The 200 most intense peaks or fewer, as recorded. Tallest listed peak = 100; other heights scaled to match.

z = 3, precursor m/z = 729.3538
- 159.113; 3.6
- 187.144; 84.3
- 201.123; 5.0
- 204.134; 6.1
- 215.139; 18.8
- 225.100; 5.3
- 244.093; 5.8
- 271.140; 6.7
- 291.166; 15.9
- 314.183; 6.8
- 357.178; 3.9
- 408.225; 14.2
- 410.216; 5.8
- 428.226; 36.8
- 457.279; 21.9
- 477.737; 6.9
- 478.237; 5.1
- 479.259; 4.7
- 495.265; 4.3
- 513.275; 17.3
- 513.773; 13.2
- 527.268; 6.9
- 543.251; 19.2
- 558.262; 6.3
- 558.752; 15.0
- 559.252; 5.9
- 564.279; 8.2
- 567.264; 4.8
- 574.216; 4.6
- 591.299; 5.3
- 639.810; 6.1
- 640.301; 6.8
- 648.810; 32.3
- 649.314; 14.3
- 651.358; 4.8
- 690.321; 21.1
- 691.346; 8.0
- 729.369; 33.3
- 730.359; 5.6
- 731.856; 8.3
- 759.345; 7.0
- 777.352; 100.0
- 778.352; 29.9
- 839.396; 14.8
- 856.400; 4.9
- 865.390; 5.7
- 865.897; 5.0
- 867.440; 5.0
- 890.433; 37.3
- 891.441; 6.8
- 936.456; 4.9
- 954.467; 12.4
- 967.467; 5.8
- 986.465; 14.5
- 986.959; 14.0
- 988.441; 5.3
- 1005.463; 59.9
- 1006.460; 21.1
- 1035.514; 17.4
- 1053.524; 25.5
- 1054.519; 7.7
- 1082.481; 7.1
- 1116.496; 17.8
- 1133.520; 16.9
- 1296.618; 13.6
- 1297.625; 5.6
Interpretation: TLK[GG]GHTDSVQDISFDHSGK 99%
Mods: a diglycine remnant of ubiquitin on K3; Error: -0.2 ppm; Backbone bonds with an ion: 14 of 18; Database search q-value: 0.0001; Protein match: Platelet-activating factor acetylhydrolase IB subunit beta (Pafah1b1, P63005); Location: 145-163; Measured neutral mass: 2185.040 Da
Assignments:
187.144  a2+
201.123  internal IS
204.134  y2+
215.139  b2+
225.100  internal HS
244.093  internal QD
291.166  y3+
357.178  internal QDI
410.216  y4-H2O+
428.226  y4+
457.279  b3+
477.737  b8++
478.237  b8++ isotope
527.268  b9++
543.251  y5+
558.262  y10-H2O++
558.752  y10-NH3++
559.252  y10-NH3++ isotope
567.264  y10++
591.299  b10++
639.810  b11-H2O++
640.301  b11-NH3++
648.810  b11++
649.314  b11++ isotope
651.358  b5+
690.321  y6+
759.345  y7-H2O+
777.352  y7+
778.352  y7+ isotope
865.390  y16++
865.897  y16++ isotope
867.440  b7+
890.433  y8+
891.441  y8+ isotope
936.456  b8-H2O+
954.467  b8+
986.465  y17++
986.959  y17++ isotope
988.441  y9-NH3+
1005.463  y9+
1006.460  y9+ isotope
1035.514  b9-H2O+
1053.524  b9+
1054.519  b9+ isotope
1116.496  y10-NH3+
1133.520  y10+
1296.618  b11+
1297.625  b11+ isotope

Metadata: The sample material stems from Mus musculus. Sample details: material: macrophages; treatment: vehicle (PBS); extract: K-ε-GG ubiquitin remnant peptide enrichment. The protease here was trypsin. Note that the data were acquired on Q Exactive with HCD fragmentation.